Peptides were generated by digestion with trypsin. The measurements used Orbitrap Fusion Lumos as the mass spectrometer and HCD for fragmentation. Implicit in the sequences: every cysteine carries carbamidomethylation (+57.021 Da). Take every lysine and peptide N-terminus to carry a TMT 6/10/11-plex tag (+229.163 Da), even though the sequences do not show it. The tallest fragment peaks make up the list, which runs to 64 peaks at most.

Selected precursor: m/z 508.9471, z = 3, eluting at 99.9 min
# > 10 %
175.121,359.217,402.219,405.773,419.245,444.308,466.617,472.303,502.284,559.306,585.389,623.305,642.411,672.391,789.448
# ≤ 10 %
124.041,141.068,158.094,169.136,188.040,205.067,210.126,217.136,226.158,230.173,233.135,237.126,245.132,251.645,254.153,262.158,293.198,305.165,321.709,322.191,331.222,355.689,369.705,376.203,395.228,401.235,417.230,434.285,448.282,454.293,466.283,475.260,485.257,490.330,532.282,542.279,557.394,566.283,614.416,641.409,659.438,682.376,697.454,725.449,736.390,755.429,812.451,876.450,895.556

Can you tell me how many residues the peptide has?
Its length is 11 residues.

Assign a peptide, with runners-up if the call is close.
  ELLGM[Oxidation]LGM[Oxidation]PFR	99%

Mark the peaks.
ion	m/z
y1-NH3	158.094
y1	175.121
int. GM[Oxidation]	205.067
y3^2+	210.126
int. PF-CO	217.136
cleaved tag	230.173
int. PF	245.132
y2-NH3	305.165
y2	322.191
a1	331.222
b1	359.217
y3-H2O	401.235
y3-NH3	402.219
y3	419.245
a2	444.308
b2-H2O	454.293
b2	472.303
y4-CH4SO	502.284
a3	557.394
y5-CH4SO	559.306
y4	566.283
b3	585.389
a4	614.416
y5	623.305
b4	642.411
y6-CH4SO	672.391
b5-CH4SO	725.449
y6	736.390
b5	789.448
y8-CH4SO	876.450
b7-CH4SO	895.556

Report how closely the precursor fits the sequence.
From the calculated m/z, 508.9420, an error of +9.9 ppm follows.

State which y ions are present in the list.
y1, y2, y3, y4, y5 and y6.